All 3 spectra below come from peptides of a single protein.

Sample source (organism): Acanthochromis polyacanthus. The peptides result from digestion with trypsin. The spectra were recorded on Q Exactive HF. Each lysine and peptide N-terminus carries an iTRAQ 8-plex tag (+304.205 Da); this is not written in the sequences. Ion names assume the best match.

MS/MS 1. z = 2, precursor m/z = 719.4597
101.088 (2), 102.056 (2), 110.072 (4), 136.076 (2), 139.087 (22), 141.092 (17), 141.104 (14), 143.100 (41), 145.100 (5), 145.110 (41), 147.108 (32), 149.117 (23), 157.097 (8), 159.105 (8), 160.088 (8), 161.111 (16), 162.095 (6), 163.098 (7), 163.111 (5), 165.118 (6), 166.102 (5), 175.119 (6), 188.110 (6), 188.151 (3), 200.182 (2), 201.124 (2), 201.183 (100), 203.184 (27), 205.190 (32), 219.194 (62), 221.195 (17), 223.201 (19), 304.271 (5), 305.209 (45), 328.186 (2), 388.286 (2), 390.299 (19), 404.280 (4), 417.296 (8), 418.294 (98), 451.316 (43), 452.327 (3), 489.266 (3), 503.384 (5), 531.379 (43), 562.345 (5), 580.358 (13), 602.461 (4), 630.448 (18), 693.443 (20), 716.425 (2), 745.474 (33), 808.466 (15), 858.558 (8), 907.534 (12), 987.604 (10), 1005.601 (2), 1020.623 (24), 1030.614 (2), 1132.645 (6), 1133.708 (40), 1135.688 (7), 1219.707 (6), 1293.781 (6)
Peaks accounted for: 102.056 imm E, 305.209 cleaved tag, 328.186 int LVD, 390.299 a1, 418.294 b1, 451.316 y1, 503.384 a2, 531.379 b2, 562.345 y2-H2O, 580.358 y2, 630.448 b3, 693.443 y3, 745.474 b4, 808.466 y4, 858.558 b5, 907.534 y5, 987.604 b6, 1020.623 y6
Assignment: ILVDIEK
Reliability: 0.99

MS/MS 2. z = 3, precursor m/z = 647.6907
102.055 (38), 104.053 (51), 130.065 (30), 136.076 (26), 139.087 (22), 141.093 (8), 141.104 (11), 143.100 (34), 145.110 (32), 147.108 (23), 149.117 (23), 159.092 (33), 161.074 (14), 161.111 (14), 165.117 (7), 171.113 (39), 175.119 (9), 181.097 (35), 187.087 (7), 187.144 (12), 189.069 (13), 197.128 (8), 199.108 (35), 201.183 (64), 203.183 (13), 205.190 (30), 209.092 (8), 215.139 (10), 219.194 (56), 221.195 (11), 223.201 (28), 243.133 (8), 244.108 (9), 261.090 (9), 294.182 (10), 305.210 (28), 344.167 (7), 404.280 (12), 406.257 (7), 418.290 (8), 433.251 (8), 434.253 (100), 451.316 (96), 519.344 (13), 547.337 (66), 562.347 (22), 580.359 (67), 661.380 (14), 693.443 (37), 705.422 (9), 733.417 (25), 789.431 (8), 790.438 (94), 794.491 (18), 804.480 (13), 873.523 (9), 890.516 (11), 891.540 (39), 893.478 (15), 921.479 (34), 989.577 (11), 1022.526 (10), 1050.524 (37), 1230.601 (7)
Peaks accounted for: 102.055 imm E, 104.053 imm M, 159.092 imm W, 161.074 int GM-CO, 171.113 int PT-CO, 181.097 int PT-H2O, 187.144 int TL-CO, 189.069 int GM, 197.128 int TL-H2O, 199.108 int PT, 215.139 int TL, 243.133 int LE, 244.108 int WG, 261.090 int ME, 305.210 cleaved tag, 406.257 a1, 434.253 b1, 451.316 y1, 519.344 a2, 547.337 b2, 562.347 y2-H2O, 580.359 y2, 693.443 y3, 705.422 a3, 733.417 b3, 790.438 b4, 794.491 y4, 891.540 y5, 893.478 a5, 921.479 b5, 1022.526 a6, 1050.524 b6, 1230.601 b8-H2O
Assignment: EIWGMEPTLEK
Reliability: 0.99

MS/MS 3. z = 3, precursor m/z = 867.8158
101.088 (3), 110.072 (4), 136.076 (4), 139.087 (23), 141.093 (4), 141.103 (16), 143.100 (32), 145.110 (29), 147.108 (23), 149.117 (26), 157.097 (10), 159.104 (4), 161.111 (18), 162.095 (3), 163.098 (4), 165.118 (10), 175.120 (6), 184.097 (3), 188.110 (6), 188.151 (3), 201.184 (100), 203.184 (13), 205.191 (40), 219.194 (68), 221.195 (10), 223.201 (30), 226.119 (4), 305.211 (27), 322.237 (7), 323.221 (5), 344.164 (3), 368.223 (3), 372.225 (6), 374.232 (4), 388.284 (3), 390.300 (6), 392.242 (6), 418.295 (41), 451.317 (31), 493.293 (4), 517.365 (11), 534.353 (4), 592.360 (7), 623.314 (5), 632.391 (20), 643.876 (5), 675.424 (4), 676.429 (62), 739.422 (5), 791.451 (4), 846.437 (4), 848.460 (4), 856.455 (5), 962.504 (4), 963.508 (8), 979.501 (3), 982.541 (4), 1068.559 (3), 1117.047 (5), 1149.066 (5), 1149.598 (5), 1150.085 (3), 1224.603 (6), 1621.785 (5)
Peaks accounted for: 136.076 imm Y, 305.211 cleaved tag, 392.242 b1, 451.317 y1, 493.293 b2, 592.360 b3, 643.876 b6(2+), 676.429 y3, 739.422 b4, 791.451 y4, 856.455 b9(2+), 963.508 b11(2+)
Assignment: STVFKDFYDVDPQK
Reliability: 0.99

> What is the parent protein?
Alpha-1,4 glucan phosphorylase (A0A3Q1FTD3).

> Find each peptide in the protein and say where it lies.
ILVDIEK (353-359), STVFKDFYDVDPQK (466-479), EIWGMEPTLEK (747-757).

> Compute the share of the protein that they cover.
The peptides cover 32 of the 765 residues, i.e. 4%.